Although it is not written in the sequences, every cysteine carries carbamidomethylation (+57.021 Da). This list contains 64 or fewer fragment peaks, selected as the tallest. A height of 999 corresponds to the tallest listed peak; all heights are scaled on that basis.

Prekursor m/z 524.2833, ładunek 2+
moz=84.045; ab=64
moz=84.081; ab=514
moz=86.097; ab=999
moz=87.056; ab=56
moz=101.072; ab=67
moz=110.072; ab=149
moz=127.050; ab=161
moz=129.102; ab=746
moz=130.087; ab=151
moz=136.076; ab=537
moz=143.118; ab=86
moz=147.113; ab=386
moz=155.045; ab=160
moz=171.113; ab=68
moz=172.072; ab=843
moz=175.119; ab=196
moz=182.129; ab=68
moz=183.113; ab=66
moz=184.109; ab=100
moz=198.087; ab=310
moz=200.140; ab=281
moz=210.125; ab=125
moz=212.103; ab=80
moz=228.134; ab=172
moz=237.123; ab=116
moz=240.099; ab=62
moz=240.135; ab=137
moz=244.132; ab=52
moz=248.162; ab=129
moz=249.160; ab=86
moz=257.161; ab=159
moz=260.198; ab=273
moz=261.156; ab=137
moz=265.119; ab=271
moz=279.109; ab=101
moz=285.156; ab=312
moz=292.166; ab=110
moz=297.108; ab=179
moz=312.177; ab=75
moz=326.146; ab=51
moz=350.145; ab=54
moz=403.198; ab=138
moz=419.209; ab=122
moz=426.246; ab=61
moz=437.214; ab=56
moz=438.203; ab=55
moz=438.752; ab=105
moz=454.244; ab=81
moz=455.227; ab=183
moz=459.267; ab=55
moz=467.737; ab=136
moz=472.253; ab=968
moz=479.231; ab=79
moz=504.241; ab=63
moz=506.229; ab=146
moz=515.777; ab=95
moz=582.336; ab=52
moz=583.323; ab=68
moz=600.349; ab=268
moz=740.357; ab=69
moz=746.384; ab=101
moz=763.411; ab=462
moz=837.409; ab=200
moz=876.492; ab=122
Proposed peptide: GNIYKPNNK
ID confidence: almost certain
Alternative assignments: none close
Modifications: none
Formula: C46H74N14O14
Calculated mass: 1046.5509 Da
Precursor error: +1.1 ppm
Explained intensity: 66%
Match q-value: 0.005
From protein: Caveolin-1 (CAV1, Q03135)
Position in protein: 22-30
Measured neutral mass: 1046.552 Da
Peptide ends: one end was not made by the enzyme
Order not fixed by the main ion series: G1-N2, P6-N7
Fragment annotation: imm. K-NH3 = 84.081, imm. L/I = 86.097, imm. N = 87.056, y1-H2O = 129.102, y1-NH3 = 130.087, imm. Y = 136.076, y1 = 147.113, b2-NH3 = 155.045, b2 = 172.072, int PN-CO = 184.109, int NI-CO = 200.140, int PN = 212.103, int NI = 228.134, y2-NH3 = 244.132, a3 = 257.161, y2 = 261.156, b3 = 285.156, y5-NH3²⁺ = 292.166, int PNN = 326.146, y7²⁺ = 438.752, y4-H2O = 454.244, y4-NH3 = 455.227, y4 = 472.253, y5-NH3 = 583.323, y5 = 600.349, y6-NH3 = 746.384, y6 = 763.411, y7 = 876.492

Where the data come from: The sample under study is from Homo sapiens. Experimental condition: material: anti-Flag immunoprecipitate from whole-cell lysate; extract: Flag affinity pull-down, SDS-PAGE gel bands. Protein cleavage by trypsin. Fragmentation: HCD; instrument: Q Exactive HF.